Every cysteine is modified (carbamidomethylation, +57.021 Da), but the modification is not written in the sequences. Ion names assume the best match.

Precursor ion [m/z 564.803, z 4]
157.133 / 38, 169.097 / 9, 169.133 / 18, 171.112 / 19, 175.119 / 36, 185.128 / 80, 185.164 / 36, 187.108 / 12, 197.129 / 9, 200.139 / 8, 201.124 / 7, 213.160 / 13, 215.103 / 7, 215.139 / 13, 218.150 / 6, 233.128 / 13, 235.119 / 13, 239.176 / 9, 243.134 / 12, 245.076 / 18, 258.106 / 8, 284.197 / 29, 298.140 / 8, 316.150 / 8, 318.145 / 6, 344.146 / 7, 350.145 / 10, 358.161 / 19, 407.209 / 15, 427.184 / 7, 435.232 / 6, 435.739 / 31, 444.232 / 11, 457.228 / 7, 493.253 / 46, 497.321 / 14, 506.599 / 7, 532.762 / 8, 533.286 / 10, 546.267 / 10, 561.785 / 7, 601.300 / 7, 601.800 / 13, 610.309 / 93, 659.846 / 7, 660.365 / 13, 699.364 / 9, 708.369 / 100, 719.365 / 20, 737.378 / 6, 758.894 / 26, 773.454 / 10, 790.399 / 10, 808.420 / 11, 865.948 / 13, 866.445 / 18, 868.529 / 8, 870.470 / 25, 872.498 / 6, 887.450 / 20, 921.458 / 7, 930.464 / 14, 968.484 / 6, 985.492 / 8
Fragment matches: 175.119 is y1 +R | 497.321 is y4 +PPK | 870.470 is y7 +GCR | 435.739 is y7^2 | 985.492 is y8 +N(+0.98) | 493.253 is y8^2 | 561.785 is y9^2 +H | 610.309 is y10^2 +P | 407.209 is y10^3 | 659.846 is y11^2 +V | 708.369 is y12^2 +P | 758.894 is y13^2 +T | 808.420 is y14^2 +V | 865.948 is y15^2 +D | 930.464 is y16^2 +E | 185.128 is b2 +IA | 284.197 is b3 +V | 601.800 is y10-NH3^2 | 921.458 is y16-H2O^2 | 157.133 is a2 | 169.133 is internal-PV-CO | 171.112 is internal-AV | 185.164 is internal-VI-CO | 187.108 is internal-DV-CO | 197.129 is internal-PV | 201.124 is internal-VT | 213.160 is internal-VI | 215.103 is internal-DV | 215.139 is internal-IE-CO | 235.119 is internal-PH | 243.134 is internal-IE | 245.076 is internal-ED | 298.140 is internal-DVT-H2O | 316.150 is internal-DVT | 344.146 is internal-EDV | 350.145 is internal-PHN(+0.98) | 358.161 is internal-IED | 457.228 is internal-VIED | 546.267 is internal-PVPHN(+0.98) | 866.445 is y15^2 13C
Assignment: IAVIEDVTPVPHN(+0.98)GCRPPKR
ID confidence: very high, 99%
Modified residues: deamidation on N13; Elemental formula: C98H162N30O29S; Share of listed intensity explained: 80%; Bonds covered: 14 of 19; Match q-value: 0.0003; Protein: Small ribosomal subunit protein uS11 (rpsK, Q1LI61); Protein positions: 111-130; Taxon: Cupriavidus metallidurans

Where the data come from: The origin of the sample is Cupriavidus metallidurans CH34. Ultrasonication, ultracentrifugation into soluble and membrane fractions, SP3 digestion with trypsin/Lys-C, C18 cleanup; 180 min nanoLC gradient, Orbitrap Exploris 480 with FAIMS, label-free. The sample was digested using trypsin. Instrument: Orbitrap Exploris 480; fragmentation: HCD.